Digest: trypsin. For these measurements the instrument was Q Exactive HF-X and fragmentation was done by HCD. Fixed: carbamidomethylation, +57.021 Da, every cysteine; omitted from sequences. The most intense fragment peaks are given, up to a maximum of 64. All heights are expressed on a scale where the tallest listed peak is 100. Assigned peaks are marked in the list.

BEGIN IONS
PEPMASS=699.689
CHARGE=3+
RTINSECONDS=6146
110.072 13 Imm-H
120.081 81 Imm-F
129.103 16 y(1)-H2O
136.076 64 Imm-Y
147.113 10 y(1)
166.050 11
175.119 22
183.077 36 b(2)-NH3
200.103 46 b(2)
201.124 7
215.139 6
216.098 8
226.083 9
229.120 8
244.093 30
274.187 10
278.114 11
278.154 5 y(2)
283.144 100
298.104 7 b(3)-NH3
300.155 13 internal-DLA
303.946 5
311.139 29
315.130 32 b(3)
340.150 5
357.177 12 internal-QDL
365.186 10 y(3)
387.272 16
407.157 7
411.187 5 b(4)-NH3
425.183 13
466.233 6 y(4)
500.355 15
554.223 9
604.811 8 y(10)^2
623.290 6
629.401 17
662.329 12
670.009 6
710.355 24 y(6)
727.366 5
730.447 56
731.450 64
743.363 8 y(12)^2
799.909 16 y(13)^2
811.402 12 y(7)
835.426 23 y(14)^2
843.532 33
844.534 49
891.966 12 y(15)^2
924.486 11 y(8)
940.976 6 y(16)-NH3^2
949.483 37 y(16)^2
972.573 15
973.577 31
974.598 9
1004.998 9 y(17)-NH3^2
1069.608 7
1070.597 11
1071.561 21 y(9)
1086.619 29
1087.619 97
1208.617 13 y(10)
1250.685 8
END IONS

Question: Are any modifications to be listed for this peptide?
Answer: No modification to report.

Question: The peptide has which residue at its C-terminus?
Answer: Residue: lysine (K).

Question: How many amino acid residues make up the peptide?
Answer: 18 residues in total.

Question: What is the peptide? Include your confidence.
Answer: AQDLALNYHFLTPFTSMK (prob. 99%)

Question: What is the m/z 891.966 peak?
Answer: m/z 891.966 = y(15)^2; the last 15 residues (LALNYHFLTPFTSMK), charge 2+.

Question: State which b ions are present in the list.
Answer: b2 and b3.

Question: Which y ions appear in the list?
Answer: y1, y2, y3, y4, y6, y7, y8, y9, y10, y12, y13, y14, y15 and y16.

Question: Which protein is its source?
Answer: Inter-alpha-trypsin inhibitor heavy chain H5 (Itih5, Q8BJD1), residues 605 to 622.